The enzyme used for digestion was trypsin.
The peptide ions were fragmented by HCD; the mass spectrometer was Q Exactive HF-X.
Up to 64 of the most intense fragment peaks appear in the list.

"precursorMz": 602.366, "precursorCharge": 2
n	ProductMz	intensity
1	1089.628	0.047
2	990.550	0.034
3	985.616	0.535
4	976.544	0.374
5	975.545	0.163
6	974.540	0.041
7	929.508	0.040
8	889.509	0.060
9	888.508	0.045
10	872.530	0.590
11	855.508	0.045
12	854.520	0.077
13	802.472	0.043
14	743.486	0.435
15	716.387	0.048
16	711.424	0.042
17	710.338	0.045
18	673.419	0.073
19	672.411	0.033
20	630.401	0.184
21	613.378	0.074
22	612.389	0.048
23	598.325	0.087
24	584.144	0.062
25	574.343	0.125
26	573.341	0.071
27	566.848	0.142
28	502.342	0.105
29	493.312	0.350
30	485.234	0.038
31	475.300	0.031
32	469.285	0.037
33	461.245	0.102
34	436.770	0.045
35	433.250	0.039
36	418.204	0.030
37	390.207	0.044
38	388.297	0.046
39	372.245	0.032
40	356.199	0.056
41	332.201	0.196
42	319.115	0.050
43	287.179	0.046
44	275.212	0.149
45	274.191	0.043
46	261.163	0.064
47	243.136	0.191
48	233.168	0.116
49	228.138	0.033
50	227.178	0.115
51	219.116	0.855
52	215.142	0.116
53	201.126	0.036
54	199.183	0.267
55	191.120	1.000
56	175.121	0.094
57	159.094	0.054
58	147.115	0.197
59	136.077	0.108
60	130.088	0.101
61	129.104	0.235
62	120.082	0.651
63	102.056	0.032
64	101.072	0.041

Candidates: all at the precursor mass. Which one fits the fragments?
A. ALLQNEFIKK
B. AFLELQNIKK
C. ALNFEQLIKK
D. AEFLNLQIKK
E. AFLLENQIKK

Chosen: B (AFLELQNIKK). Matched b and y ion counts: 5 for A, 15 for B, 5 for C, 8 for D and 12 for E.

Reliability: 0.99
Ion assignments:
* 101.072 = Imm-Q
* 102.056 = Imm-E
* 120.082 = Imm-F
* 129.104 = y1-H2O
* 130.088 = y1-NH3
* 147.115 = y1
* 191.120 = a2
* 215.142 = int LE-CO
* 219.116 = b2
* 228.138 = int NI
* 233.168 = int FL-CO
* 243.136 = int LE
* 261.163 = int FL
* 275.212 = y2
* 332.201 = b3
* 356.199 = int LQN
* 372.245 = y6(2+)
* 388.297 = y3
* 390.207 = int FLE
* 433.250 = a4
* 436.770 = y7(2+)
* 461.245 = b4
* 469.285 = int LQNI
* 493.312 = y8(2+)
* 502.342 = y4
* 566.848 = y9(2+)
* 613.378 = y5-NH3
* 630.401 = y5
* 743.486 = y6
* 854.520 = y7-H2O
* 855.508 = y7-NH3
* 872.530 = y7
* 985.616 = y8